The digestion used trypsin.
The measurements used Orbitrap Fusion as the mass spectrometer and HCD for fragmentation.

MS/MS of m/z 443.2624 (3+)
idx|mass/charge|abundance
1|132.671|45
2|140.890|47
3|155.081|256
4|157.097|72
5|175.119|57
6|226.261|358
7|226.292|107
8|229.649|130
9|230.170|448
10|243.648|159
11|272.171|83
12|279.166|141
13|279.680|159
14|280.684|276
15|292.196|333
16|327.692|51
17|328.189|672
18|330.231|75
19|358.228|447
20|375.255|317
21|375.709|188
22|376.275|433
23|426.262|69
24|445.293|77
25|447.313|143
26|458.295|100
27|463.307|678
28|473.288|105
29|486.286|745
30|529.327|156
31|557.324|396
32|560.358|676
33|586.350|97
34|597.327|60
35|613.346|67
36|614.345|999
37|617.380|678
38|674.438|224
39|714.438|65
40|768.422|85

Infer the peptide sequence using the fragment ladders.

The precursor ion at m/z 443.2624 carries charge 3+, so its neutral mass is 1326.765 Da.

y series read C-terminus first; origin at water plus a proton (19.018):
y1 376.275: +357.257 = K(+229.16)
y2 463.307: +87.032 = S
y3 560.358: +97.051 = P
y4 617.380: +57.022 = G
y5 714.438: +97.058 = P
Last y ion to MH+: 613.33 = an unassigned stretch

Series: b; read from: N-terminus; start: a proton (1.007):
b1 358.228: +357.221 = Q with the terminal +229.16
b2 486.286: +128.058 = Q
b3 557.324: +71.038 = A
b4 614.345: +57.021 = G
b6 768.422: +154.077 = a gap consistent with G + P
Gap between the last b ion and the whole peptide (MH+, less water): 541.34 = an unassigned stretch

The assignment is (+229.16)-QQAGPGPSK(+229.16), and calculation gives its mass as 1326.766 Da.

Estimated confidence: 99%
Assignments: y1 (376.28), y2 (463.31), y3 (560.36), y3(2+) (280.68), y4 (617.38), y5 (714.44), b1 (358.23), b2 (486.29), b3 (557.32), b4 (614.35), b6 (768.42), y2-18 (445.29), y3-17(2+) (272.17), a1 (330.23), a2 (458.30), a3 (529.33), a4 (586.35), int. GP (155.08), whole tag (230.17)